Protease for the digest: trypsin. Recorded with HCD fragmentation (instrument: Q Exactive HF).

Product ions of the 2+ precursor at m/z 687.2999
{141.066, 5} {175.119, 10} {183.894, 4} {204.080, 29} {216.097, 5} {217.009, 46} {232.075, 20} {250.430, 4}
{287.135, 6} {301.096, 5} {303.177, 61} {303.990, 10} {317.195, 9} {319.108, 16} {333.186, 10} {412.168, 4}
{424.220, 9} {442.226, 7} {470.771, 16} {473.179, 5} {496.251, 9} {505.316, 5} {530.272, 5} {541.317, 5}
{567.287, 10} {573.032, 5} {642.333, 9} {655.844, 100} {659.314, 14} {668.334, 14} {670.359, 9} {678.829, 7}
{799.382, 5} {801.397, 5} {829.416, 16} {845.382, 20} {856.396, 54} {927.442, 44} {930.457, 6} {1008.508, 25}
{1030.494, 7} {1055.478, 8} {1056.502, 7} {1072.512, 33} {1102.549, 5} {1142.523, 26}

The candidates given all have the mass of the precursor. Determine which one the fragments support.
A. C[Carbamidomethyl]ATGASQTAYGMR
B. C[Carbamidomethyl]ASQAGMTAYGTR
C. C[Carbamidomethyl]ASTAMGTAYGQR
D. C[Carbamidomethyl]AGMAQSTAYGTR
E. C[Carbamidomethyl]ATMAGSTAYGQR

Option B, C[Carbamidomethyl]ASQAGMTAYGTR. Matching the b and y ions to the spectrum gives 3 for A, 12 for B, 6 for C, 7 for D and 4 for E.

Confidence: very strong
Peaks accounted for:
175.119 → y1
204.080 → a2
232.075 → b2
287.135 → int(ASQ)
301.096 → b3-H2O
319.108 → b3
333.186 → y3
496.251 → y4
567.287 → y5
668.334 → y6
799.382 → y7
856.396 → y8
927.442 → y9
1055.478 → y10
1142.523 → y11